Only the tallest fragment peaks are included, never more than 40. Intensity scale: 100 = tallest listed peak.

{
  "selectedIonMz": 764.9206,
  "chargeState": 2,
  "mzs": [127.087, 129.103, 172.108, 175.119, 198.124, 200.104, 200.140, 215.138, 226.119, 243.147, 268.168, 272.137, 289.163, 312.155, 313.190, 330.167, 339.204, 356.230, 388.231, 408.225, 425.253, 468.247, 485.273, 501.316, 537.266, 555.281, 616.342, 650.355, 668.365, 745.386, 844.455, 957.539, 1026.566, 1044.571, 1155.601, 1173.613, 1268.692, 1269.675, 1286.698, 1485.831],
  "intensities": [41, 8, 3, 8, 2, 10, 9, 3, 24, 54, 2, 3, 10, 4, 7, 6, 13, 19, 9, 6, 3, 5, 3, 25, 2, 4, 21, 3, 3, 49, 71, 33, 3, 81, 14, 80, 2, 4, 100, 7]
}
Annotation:
175.119	y_1
289.163	y_2
388.231	y_3
501.316	y_4
616.342	y_5
745.386	y_6
844.455	y_7
957.539	y_8
1044.571	y_9
1173.613	y_10
1286.698	y_11
243.147	b_2
356.230	b_3
485.273	b_4
272.137	y_2-17
1026.566	y_9-18
1155.601	y_10-18
1268.692	y_11-18
1269.675	y_11-17
226.119	b_2-17
339.204	b_3-17
468.247	b_4-17
555.281	b_5-17
668.365	b_6-17
312.155	int. LES-18
330.167	int. LES
Rank 1: AK[+43.0058]LESLVEDLVNR (85%) / something else (15%)
PTMs: carbamylation on K2
Theoretical neutral mass: 1527.8257 Da
Precursor error: +0.6 ppm
Explained intensity: 86%
Bond coverage: 11 of 12
Order taken from the database: A1-K2

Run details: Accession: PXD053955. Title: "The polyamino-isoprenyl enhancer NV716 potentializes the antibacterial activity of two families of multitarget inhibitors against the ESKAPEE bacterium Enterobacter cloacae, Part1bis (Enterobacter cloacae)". Species: Enterobacter cloacae. Experimental condition: strain: ATCC 23355; material: cell lysate; extract: streptavidin enrichment of click-labelled proteins. The protease here was trypsin. Recorded on Q Exactive Plus. Fragments with a clear isotope pattern were recalculated as singly charged ions.